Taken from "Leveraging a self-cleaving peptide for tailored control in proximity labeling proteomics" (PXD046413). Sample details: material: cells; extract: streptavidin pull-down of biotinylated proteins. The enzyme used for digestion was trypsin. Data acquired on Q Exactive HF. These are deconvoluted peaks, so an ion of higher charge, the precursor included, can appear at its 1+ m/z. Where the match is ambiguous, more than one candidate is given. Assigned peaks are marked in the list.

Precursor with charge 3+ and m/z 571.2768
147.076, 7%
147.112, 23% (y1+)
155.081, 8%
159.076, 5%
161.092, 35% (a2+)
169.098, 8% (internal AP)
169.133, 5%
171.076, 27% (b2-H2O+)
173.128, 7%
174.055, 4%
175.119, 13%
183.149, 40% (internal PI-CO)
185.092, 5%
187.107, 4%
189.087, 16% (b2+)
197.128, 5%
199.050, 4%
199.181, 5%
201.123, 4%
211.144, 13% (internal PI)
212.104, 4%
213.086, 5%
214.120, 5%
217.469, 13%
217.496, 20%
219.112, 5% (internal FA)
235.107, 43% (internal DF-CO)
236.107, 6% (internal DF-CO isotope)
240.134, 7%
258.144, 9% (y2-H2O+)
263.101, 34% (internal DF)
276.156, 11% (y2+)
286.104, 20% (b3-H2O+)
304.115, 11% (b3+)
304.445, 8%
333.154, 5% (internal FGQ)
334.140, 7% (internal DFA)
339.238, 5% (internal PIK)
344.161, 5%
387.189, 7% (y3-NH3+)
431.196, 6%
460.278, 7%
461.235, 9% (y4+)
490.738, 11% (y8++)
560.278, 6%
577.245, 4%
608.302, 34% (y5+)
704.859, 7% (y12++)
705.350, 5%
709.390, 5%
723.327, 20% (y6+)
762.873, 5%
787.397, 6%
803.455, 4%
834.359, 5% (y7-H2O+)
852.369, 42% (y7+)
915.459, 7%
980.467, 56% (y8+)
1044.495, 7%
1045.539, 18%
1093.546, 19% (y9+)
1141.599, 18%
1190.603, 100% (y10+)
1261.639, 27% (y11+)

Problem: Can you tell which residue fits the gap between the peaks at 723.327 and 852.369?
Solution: It works out to 129.042, which fits glutamate (E) (residue mass 129.043).

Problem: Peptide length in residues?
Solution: Peptide length = 15 residues.

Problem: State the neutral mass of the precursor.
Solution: (m/z − 1.00728) × 3 = 1710.809 Da.

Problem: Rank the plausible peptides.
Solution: STDFAPIKEDFGQEK
Posterior probability: 99%

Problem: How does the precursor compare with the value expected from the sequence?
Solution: The deviation from the calculated m/z of 571.2773 is -0.9 ppm.

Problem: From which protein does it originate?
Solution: Microtubule-associated protein 1B (MAP1B, P46821), residues 1462 to 1476.

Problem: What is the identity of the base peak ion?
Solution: At m/z 1190.603: y10+, corresponding to the last 10 residues (PIKEDFGQEK), charge 1+.

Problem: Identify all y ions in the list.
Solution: y1, y2, y4, y5, y6, y7, y8, y9, y10, y11 and y12.